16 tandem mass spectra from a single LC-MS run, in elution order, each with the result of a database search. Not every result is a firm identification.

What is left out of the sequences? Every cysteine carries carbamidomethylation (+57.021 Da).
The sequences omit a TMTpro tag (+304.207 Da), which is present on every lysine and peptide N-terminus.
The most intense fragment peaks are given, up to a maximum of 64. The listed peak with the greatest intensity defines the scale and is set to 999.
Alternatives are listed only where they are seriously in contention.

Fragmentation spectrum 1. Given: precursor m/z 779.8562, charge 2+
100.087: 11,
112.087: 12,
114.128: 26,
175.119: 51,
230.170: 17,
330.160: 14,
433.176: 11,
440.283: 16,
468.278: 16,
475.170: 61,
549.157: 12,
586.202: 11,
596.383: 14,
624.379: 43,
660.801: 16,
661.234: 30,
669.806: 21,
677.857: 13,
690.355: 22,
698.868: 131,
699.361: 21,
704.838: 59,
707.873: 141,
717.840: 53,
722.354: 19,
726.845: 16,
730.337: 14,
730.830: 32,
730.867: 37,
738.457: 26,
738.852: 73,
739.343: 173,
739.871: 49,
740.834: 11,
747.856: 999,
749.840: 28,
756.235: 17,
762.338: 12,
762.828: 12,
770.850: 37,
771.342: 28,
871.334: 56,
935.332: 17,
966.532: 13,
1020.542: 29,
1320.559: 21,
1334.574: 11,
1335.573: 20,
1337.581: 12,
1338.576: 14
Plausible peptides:
1) YRPSM(ox)EGY(ph)R (90%)
Matched peaks: 112.087 [imm. R-NH3], 175.119 [y1], 440.283 [a1], 468.278 [b1], 475.170 [y3], 586.202 [y4-H2O], 596.383 [a2], 624.379 [b2], 730.867 [parent-H3PO4++], 747.856 [parent-CH4SO++], 770.850 [parent-H2O++], 771.342 [parent-NH3++], 871.334 [y7-CH4SO], 935.332 [y7], 1020.542 [b6-CH4SO]

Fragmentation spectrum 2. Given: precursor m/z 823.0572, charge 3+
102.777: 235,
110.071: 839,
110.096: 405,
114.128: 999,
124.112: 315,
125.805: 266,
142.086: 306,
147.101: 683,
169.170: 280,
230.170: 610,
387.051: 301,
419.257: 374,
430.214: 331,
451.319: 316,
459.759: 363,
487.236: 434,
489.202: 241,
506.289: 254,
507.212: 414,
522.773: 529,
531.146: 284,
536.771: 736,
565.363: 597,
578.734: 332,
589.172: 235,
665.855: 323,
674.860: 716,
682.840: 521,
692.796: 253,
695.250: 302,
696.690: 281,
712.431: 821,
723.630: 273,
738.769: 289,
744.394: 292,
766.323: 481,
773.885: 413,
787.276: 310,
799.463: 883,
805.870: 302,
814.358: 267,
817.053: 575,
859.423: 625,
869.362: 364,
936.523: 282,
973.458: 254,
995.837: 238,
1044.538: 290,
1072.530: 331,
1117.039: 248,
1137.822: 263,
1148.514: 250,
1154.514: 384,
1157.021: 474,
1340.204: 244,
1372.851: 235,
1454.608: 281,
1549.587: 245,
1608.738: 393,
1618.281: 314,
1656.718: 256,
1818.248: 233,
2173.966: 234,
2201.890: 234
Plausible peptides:
1) NSHTDNVSY(ph)EHSFNK (98%)
Matched peaks: 110.071 [imm. H], 419.257 [b1], 430.214 [b5++], 451.319 [y1], 459.759 [y5-H2O++], 487.236 [b6++], 506.289 [b2], 536.771 [b7++], 565.363 [y2], 692.796 [b9-H2O++], 712.431 [y3], 744.394 [b4], 766.323 [b10++], 799.463 [y4], 817.053 [parent-H2O+++], 859.423 [b5], 869.362 [b12-H2O++], 936.523 [y5], 973.458 [b6], 1044.538 [a7], 1072.530 [b7], 1608.738 [y10]

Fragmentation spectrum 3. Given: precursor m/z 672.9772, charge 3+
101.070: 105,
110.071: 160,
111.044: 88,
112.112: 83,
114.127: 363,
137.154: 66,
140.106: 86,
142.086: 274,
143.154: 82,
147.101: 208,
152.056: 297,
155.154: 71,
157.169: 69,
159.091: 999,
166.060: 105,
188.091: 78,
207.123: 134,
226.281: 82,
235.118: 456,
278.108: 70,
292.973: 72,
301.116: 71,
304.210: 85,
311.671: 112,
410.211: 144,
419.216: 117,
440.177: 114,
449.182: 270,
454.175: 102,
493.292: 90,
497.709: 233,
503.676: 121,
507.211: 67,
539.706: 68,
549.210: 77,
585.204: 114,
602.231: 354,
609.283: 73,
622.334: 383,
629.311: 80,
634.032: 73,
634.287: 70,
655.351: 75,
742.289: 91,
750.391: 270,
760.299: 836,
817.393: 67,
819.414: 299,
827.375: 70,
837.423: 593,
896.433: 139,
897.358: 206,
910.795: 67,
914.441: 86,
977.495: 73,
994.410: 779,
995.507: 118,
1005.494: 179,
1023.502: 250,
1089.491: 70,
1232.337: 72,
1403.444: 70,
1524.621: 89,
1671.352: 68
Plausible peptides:
1) STEQSWPHSAPY(ph)SR (99%)
Matched peaks: 101.070 [imm. Q], 110.071 [imm. H], 159.091 [imm. W], 207.123 [internal PH-CO], 235.118 [internal PH], 440.177 [y7-H2O++], 449.182 [y7++], 493.292 [b2], 497.709 [y8++], 585.204 [y4-NH3], 602.231 [y4], 622.334 [b3], 629.311 [b8++], 742.289 [y6-H2O], 750.391 [b4], 760.299 [y6], 819.414 [b5-H2O], 837.423 [b5], 897.358 [y7], 994.410 [y8], 995.507 [a6], 1005.494 [b6-H2O], 1023.502 [b6], 1524.621 [y12]

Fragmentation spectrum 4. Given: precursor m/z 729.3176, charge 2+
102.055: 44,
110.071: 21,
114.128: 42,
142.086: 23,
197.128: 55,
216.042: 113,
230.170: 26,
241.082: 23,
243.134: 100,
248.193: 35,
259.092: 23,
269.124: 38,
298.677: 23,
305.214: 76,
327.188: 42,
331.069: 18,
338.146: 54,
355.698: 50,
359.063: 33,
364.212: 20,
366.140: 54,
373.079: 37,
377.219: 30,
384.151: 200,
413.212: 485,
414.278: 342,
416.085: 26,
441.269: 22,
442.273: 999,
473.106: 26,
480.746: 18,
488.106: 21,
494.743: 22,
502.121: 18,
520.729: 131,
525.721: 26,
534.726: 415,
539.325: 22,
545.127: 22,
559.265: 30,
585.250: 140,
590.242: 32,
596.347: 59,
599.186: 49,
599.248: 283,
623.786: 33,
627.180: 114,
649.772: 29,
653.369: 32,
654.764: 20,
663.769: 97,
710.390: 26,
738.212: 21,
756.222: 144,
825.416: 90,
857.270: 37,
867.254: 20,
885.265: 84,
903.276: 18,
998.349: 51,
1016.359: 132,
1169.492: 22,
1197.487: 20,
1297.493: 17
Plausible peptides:
1) HPGGGDY(ph)EEL (99%)
Matched peaks: 102.055 [imm. E], 110.071 [imm. H], 216.042 [imm. Y(ph)], 241.082 [internal EE-H2O], 243.134 [y2-H2O], 259.092 [internal EE], 269.124 [internal PGGG], 305.214 [intact tag], 331.069 [internal DY(ph)-CO], 355.698 [b5++], 359.063 [internal DY(ph)], 373.079 [internal Y(ph)E], 384.151 [internal PGGGD], 413.212 [b6++], 414.278 [a1], 416.085 [internal GDY(ph)], 442.273 [b1], 473.106 [internal GGDY(ph)], 488.106 [internal DY(ph)E], 502.121 [internal Y(ph)EE], 525.721 [b7-H2O++], 534.726 [b7++], 539.325 [b2], 545.127 [internal GDY(ph)E], 590.242 [b8-H2O++], 596.347 [b3], 599.248 [b8++], 627.180 [internal PGGGDY(ph)], 653.369 [b4], 654.764 [b9-H2O++], 663.769 [b9++], 710.390 [b5], 825.416 [b6], 998.349 [y9-H2O], 1016.359 [y9], 1169.492 [a8], 1197.487 [b8]

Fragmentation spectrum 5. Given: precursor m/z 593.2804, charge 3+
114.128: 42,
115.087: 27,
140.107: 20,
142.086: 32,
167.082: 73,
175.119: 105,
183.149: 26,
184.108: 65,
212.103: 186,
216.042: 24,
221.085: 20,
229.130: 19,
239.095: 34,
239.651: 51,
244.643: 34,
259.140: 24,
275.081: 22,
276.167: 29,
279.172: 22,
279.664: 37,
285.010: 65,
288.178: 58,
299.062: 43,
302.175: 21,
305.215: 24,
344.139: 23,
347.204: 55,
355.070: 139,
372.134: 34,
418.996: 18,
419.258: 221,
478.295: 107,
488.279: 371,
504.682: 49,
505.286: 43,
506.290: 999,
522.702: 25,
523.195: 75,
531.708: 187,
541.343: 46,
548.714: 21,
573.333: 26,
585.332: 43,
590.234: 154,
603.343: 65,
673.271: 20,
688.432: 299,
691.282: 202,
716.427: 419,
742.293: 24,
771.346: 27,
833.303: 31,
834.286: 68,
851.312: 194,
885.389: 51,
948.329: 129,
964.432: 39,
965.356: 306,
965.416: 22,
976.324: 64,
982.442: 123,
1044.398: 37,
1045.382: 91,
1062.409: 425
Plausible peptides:
1) NSPLPNCTY(ph)ATR (99%)
Matched peaks: 175.119 [y1], 184.108 [internal PN-CO], 212.103 [internal PN], 216.042 [imm. Y(ph)], 259.140 [y2-NH3], 275.081 [internal NC], 276.167 [y2], 305.215 [intact tag], 347.204 [y3], 372.134 [internal PNC], 419.258 [b1], 478.295 [a2], 488.279 [b2-H2O], 506.290 [b2], 522.702 [y8-H2O++], 523.195 [y8-NH3++], 531.708 [y8++], 585.332 [b3-H2O], 590.234 [y4], 603.343 [b3], 673.271 [y5-H2O], 688.432 [a4], 691.282 [y5], 716.427 [b4], 833.303 [y6-H2O], 834.286 [y6-NH3], 851.312 [y6], 948.329 [y7-NH3], 965.356 [y7], 1044.398 [y8-H2O], 1045.382 [y8-NH3], 1062.409 [y8]

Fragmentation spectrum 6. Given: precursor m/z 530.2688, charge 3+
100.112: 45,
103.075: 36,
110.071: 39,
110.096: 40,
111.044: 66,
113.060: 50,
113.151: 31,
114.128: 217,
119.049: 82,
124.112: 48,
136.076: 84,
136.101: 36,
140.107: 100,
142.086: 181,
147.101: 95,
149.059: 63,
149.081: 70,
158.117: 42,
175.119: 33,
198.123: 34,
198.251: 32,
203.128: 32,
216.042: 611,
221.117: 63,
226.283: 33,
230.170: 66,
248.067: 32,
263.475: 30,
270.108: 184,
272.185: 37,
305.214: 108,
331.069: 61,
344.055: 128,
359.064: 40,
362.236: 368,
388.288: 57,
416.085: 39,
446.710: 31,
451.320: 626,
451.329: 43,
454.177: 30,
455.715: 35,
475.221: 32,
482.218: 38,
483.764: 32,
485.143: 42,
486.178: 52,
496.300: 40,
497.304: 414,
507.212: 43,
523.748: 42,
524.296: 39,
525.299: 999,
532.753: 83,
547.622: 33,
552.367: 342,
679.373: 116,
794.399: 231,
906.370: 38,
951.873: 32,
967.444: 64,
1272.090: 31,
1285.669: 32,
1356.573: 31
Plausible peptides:
1) GYPGDY(ph)TK (99%)
Matched peaks: 136.076 [imm. Y], 216.042 [imm. Y(ph)], 270.108 [internal PGD], 305.214 [intact tag], 331.069 [internal DY(ph)-CO], 359.064 [internal DY(ph)], 362.236 [b1], 416.085 [internal GDY(ph)], 446.710 [y4-H2O++], 451.320 [y1], 455.715 [y4++], 475.221 [y5-H2O++], 497.304 [a2], 523.748 [y6-H2O++], 525.299 [b2], 532.753 [y6++], 552.367 [y2], 679.373 [b4], 794.399 [b5], 967.444 [y5]

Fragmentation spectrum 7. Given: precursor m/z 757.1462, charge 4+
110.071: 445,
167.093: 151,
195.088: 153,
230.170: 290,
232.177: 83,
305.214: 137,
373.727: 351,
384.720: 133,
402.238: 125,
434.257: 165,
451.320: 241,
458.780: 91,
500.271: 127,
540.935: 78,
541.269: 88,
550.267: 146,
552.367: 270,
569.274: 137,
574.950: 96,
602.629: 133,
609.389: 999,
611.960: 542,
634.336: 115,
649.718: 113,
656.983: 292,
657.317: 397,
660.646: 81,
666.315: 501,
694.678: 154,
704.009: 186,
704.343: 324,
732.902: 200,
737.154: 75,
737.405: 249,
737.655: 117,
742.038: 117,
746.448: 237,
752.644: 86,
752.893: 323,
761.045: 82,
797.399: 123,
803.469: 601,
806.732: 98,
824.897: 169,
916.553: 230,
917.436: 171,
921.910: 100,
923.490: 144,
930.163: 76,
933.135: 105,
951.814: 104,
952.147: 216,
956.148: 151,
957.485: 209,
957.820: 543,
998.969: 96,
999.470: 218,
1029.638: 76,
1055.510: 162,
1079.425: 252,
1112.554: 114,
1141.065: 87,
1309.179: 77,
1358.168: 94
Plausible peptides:
1) EAEY(ph)SDKHGQYLIGHGTK (90%)
Matched peaks: 110.071 [imm. H], 167.093 [internal HG-CO], 195.088 [internal HG], 305.214 [intact tag], 373.727 [y4++], 402.238 [y5++], 434.257 [b1], 451.320 [y1], 458.780 [y6++], 550.267 [b8+++], 552.367 [y2], 569.274 [b9+++], 609.389 [y3], 611.960 [b10+++], 634.336 [b3], 649.718 [y12+++], 666.315 [b11+++], 704.009 [b12+++], 704.343 [b12+++ M+1], 746.448 [y4], 752.644 [parent-H2O++++], 752.893 [parent-NH3++++], 803.469 [y5], 824.897 [b8++], 916.553 [y6], 917.436 [b10++], 998.969 [b11++], 999.470 [b11++ M+1], 1029.638 [y7], 1055.510 [b12++], 1079.425 [b6]

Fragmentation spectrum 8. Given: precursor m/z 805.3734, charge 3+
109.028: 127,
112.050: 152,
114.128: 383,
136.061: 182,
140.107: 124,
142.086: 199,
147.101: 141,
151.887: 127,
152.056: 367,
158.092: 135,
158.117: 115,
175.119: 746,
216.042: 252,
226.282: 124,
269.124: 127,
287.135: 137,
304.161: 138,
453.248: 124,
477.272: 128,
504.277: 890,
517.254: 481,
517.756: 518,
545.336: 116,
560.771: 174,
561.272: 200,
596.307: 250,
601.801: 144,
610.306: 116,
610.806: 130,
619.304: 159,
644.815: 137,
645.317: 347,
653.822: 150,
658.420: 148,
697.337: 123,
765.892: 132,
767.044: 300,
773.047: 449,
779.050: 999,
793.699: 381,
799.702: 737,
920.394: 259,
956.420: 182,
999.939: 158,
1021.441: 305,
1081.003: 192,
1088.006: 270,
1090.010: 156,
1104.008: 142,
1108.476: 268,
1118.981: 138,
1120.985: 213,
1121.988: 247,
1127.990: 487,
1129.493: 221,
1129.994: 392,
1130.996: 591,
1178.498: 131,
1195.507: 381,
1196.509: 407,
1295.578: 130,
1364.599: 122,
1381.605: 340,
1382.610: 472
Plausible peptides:
1) TRLY(ph)DSVSSTDGEDSLER (99%)
Matched peaks: 158.092 [y1-NH3], 175.119 [y1], 216.042 [imm. Y(ph)], 287.135 [y2-NH3], 304.161 [y2], 504.277 [y4], 517.254 [b5++], 517.756 [b5++ M+1], 545.336 [b2-NH3], 560.771 [b6++], 561.272 [b6++ M+1], 610.306 [b7++], 610.806 [b7++ M+1], 619.304 [y5], 644.815 [b8-H2O++], 653.822 [b8++], 658.420 [b3-NH3], 697.337 [b9++], 799.702 [parent-NH3+++], 920.394 [y8], 1021.441 [y9], 1108.476 [y10], 1195.507 [y11], 1196.509 [y11 M+1], 1381.605 [y13], 1382.610 [y13 M+1]

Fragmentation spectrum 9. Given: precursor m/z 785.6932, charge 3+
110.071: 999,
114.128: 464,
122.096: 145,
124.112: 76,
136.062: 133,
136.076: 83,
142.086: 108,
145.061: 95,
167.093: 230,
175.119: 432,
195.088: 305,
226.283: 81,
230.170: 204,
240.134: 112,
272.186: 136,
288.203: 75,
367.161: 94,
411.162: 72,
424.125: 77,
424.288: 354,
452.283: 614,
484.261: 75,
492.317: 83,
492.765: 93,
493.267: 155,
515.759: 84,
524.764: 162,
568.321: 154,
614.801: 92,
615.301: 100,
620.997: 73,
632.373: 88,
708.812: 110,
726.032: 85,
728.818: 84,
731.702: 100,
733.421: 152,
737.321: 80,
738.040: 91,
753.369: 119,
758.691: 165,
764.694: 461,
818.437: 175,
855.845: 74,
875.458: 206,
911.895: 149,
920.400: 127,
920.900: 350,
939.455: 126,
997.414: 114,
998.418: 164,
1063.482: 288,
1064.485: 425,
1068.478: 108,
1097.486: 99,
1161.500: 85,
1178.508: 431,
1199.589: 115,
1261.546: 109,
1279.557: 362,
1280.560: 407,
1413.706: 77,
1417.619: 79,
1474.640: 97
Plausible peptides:
1) FPM(ox)ADGHTDSY(ph)STSAVLR (99%)
Matched peaks: 110.071 [imm. H], 136.076 [imm. Y], 175.119 [y1], 288.203 [y2], 411.162 [internal DGHT], 424.288 [a1], 452.283 [b1], 632.373 [b3-CH4SO], 708.812 [y12++], 733.421 [y7], 737.321 [y13++], 818.437 [b5-CH4SO], 875.458 [b6-CH4SO], 939.455 [b6], 1063.482 [y9], 1178.508 [y10], 1261.546 [y11-H2O], 1279.557 [y11], 1280.560 [y11 M+1]

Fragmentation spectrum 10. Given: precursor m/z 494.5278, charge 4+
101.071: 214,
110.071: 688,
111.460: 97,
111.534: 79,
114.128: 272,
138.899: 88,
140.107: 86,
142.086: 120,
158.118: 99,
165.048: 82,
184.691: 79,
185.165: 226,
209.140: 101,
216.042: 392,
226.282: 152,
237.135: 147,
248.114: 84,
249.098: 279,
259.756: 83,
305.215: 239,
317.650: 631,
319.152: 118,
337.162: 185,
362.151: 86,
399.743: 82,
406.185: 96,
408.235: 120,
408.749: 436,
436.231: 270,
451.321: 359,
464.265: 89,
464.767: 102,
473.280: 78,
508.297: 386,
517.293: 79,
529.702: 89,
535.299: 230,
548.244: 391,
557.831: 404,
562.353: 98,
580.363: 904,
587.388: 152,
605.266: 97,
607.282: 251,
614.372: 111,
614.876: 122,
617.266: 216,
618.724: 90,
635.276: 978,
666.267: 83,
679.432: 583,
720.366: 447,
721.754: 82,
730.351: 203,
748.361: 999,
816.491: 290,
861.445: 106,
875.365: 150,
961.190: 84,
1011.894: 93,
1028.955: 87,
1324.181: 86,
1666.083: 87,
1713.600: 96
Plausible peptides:
1) Y(ph)SLIVAQHVEK (99%)
Matched peaks: 101.071 [imm. Q], 110.071 [imm. H], 209.140 [internal HV-CO], 216.042 [imm. Y(ph)], 237.135 [internal HV], 305.215 [intact tag], 337.162 [internal AQH], 399.743 [y4-H2O++], 408.749 [y4++], 436.231 [internal VAQH], 451.321 [y1], 464.265 [y5-NH3++], 464.767 [y5-NH3++ M+1], 508.297 [y6++], 548.244 [b1], 557.831 [y7++], 562.353 [y2-H2O], 580.363 [y2], 607.282 [a2], 614.372 [y8++], 614.876 [y8++ M+1], 617.266 [b2-H2O], 635.276 [b2], 679.432 [y3], 720.366 [a3], 730.351 [b3-H2O], 748.361 [b3], 816.491 [y4], 861.445 [b4]

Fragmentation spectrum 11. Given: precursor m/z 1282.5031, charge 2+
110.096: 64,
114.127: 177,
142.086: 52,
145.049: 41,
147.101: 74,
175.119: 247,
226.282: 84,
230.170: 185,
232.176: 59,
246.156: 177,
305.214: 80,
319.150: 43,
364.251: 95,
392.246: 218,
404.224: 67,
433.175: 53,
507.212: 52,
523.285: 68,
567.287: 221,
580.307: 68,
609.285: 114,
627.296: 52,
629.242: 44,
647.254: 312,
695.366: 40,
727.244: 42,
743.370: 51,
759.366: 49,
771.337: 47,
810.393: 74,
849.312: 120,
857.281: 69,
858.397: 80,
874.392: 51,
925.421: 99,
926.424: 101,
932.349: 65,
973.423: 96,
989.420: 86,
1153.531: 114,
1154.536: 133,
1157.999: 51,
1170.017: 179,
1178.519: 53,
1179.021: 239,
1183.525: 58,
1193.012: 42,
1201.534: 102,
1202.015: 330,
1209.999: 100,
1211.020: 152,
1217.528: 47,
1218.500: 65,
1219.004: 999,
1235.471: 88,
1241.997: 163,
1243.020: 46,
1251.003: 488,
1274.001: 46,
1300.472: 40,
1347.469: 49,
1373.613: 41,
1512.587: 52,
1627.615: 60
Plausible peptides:
1) SMGYDDLDYGM(ox)M(ox)SDY(ph)GTAR (80%)
2) SMGYDDLDY(ph)GM(ox)M(ox)SDYGTAR (15%)
Matched peaks under the best match: 175.119 [y1], 246.156 [y2], 305.214 [intact tag], 364.251 [a1], 392.246 [b1], 404.224 [y4], 523.285 [b2], 580.307 [b3], 629.242 [y5-H2O], 647.254 [y5], 743.370 [b4], 849.312 [y7], 858.397 [b5], 932.349 [y8-CH4SO], 973.423 [b6], 1183.525 [b8-H2O], 1201.534 [b8]

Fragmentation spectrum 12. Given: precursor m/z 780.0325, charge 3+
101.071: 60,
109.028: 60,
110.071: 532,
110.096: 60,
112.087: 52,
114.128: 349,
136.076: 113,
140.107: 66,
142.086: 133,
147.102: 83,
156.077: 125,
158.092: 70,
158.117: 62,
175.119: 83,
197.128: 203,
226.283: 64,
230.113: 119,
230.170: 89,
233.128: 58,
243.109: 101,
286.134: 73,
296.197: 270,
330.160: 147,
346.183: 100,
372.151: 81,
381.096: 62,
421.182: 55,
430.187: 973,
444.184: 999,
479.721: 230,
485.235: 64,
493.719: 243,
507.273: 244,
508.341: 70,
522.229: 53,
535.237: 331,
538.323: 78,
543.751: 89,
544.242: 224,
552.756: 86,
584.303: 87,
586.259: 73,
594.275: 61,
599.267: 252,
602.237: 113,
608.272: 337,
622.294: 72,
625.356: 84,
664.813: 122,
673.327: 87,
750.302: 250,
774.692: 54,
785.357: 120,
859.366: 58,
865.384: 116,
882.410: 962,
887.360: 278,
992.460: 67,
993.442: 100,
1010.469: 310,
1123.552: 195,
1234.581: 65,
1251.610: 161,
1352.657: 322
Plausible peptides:
1) SDY(ph)HVTQLQPYFENGR (99%)
Matched peaks: 101.071 [imm. Q], 110.071 [imm. H], 112.087 [imm. R-NH3], 136.076 [imm. Y], 158.092 [y1-NH3], 175.119 [y1], 230.113 [internal TQ], 346.183 [y3], 381.096 [internal Y(ph)H], 444.184 [b4++], 493.719 [b5++], 507.273 [b2], 535.237 [b6-H2O++], 544.242 [b6++], 599.267 [b7-H2O++], 608.272 [b7++], 622.294 [y5], 664.813 [b8++], 750.302 [b3], 785.357 [y6], 859.366 [a4], 865.384 [y7-NH3], 882.410 [y7], 887.360 [b4], 992.460 [y8-H2O], 993.442 [y8-NH3], 1010.469 [y8], 1123.552 [y9], 1234.581 [y10-NH3], 1251.610 [y10], 1352.657 [y11]

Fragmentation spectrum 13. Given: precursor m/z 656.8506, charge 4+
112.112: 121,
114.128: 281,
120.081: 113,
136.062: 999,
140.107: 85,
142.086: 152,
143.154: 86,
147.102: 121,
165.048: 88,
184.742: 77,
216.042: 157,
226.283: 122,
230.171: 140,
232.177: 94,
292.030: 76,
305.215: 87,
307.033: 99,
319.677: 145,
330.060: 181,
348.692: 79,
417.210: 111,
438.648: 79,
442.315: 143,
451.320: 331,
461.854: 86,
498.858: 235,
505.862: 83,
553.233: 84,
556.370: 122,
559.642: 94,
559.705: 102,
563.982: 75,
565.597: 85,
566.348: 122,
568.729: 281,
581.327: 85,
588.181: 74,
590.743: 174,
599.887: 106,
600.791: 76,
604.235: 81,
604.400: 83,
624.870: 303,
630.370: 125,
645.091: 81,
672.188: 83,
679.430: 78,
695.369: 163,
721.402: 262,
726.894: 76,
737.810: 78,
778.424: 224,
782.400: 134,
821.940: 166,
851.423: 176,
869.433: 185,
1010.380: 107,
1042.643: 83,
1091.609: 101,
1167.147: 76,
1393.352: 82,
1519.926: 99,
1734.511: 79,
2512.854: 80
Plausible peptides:
1) FEGGSSLSNY(ph)SDLKK (99%)
Matched peaks: 120.081 [imm. F], 216.042 [imm. Y(ph)], 305.215 [intact tag], 442.315 [y2++], 451.320 [y1], 498.858 [y3++], 556.370 [y4++], 581.327 [b2], 599.887 [y5++], 695.369 [b4], 721.402 [y6++], 778.424 [y7++], 782.400 [b5], 821.940 [y8++], 851.423 [b6-H2O], 869.433 [b6]

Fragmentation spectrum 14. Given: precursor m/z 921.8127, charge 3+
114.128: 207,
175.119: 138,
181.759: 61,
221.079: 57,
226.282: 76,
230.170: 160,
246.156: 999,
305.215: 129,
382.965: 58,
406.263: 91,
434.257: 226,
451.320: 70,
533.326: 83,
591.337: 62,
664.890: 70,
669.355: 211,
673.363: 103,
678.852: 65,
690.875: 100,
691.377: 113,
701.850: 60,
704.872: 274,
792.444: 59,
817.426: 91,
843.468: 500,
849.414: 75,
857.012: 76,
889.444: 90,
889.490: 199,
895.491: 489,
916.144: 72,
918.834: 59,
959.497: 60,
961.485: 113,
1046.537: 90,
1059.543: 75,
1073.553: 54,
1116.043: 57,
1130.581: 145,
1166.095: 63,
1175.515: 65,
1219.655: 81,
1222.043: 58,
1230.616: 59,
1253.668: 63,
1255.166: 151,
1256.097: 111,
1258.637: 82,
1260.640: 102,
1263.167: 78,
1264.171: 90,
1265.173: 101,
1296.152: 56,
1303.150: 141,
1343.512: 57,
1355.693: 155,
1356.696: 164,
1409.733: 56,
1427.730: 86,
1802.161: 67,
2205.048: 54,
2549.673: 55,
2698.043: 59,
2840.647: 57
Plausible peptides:
1) EVKY(ph)EAPQATDGLAGALDAR (99%)
Matched peaks: 175.119 [y1], 246.156 [y2], 305.215 [intact tag], 406.263 [a1], 434.257 [b1], 533.326 [b2], 669.355 [b5++], 673.363 [y7], 704.872 [b6++], 817.426 [b8++], 843.468 [y9], 916.144 [parent-NH3+++], 1059.543 [y11], 1130.581 [y12], 1258.637 [y13], 1355.693 [y14], 1356.696 [y14 M+1]

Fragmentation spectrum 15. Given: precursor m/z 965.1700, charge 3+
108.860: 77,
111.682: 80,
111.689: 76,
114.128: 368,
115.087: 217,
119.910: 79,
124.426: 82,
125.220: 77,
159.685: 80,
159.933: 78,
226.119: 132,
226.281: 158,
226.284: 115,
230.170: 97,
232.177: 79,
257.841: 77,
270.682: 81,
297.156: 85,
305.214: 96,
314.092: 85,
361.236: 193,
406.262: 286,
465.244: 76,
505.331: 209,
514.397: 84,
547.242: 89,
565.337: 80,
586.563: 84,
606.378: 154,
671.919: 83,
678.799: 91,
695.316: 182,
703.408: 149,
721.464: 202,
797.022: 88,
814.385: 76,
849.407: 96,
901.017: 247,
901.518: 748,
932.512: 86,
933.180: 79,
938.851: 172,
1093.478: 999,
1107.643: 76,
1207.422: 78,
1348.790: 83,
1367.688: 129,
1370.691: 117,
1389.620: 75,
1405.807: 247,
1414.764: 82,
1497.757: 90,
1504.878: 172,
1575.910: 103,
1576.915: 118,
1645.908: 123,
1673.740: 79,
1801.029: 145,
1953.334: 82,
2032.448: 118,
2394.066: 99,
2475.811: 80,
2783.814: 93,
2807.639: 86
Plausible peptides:
1) TVTY(ph)EDPQAVGGLASALDNRK (99%)
Matched peaks: 297.156 [internal PQA], 305.214 [intact tag], 361.236 [y3++], 406.262 [b1], 505.331 [b2], 606.378 [b3], 703.408 [y11++], 721.464 [y3], 849.407 [b4], 901.017 [y15++], 932.512 [parent-H3PO4+++], 1093.478 [b6], 1107.643 [y7], 1348.790 [y10], 1389.620 [b9], 1405.807 [y11], 1504.878 [y12], 1575.910 [y13], 1576.915 [y13 M+1], 1801.029 [y15]

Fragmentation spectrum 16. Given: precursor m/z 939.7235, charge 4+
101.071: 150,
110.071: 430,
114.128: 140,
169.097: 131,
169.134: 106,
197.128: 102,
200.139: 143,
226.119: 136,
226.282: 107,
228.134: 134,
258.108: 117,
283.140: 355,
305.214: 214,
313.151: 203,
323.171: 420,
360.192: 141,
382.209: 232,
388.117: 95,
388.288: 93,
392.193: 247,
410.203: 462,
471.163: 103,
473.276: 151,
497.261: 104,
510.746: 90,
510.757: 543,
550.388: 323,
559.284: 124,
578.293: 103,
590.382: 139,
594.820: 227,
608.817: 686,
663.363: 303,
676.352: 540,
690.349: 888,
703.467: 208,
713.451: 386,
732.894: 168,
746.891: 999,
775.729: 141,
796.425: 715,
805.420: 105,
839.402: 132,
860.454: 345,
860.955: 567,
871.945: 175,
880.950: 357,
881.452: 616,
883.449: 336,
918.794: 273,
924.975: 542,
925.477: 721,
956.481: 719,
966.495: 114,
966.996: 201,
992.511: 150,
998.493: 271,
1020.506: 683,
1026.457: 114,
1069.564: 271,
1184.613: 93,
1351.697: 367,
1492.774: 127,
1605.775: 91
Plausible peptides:
1) VSGDYGHPVYIVQEM(ox)PPQSPANIY(ph)YKV (80%)
2) VSGDYGHPVYIVQEM(ox)PPQSPANIYY(ph)KV (15%)
Matched peaks under the best match: 101.071 [imm. Q], 110.071 [imm. H], 169.097 [internal PA], 169.134 [internal PV-CO], 197.128 [internal PV], 200.139 [internal VQ-CO], 226.119 [internal PQ], 228.134 [internal VQ], 258.108 [internal QE], 283.140 [internal PAN], 305.214 [intact tag], 313.151 [internal PQS], 323.171 [internal PPQ], 360.192 [internal PVY], 410.203 [internal PPQS], 471.163 [internal NIY(ph)], 473.276 [internal PVYI], 510.757 [b7++], 550.388 [y2], 559.284 [b8++], 578.293 [internal PPQSPA], 608.817 [b9++], 663.363 [b4], 676.352 [y8++], 690.349 [b10++], 713.451 [y3], 746.891 [b11++], 796.425 [b12++], 839.402 [internal Y(ph)YK], 860.454 [b13++], 860.955 [b13++ M+1], 871.945 [y12-H2O++], 880.950 [y12++], 881.452 [y12++ M+1], 883.449 [b6], 924.975 [b14++], 925.477 [b14++ M+1], 956.481 [y4], 992.511 [a7], 998.493 [b15++], 1020.506 [b7], 1069.564 [y5], 1351.697 [y8], 1492.774 [b11]

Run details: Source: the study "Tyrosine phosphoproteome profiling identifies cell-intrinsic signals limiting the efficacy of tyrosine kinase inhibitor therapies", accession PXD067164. The sample was sourced from Homo sapiens. Urea lysis, reduction/alkylation, trypsin digestion, C18 desalting, TMTpro labelling and pooling, anti-phosphotyrosine (4G10, PT-66) immunoprecipitation plus Fe-NTA enrichment; 140-min C18 nanoLC gradient, DDA on Orbitrap Exploris 480. Recorded for this sample: material: cultured cancer cells; medium: RPMI-1640 with 10% FBS; extract: phosphotyrosine peptide immunoprecipitation then Fe-NTA enrichment. Protease used: trypsin. Instrument: Orbitrap Exploris 480 (fragmentation by HCD).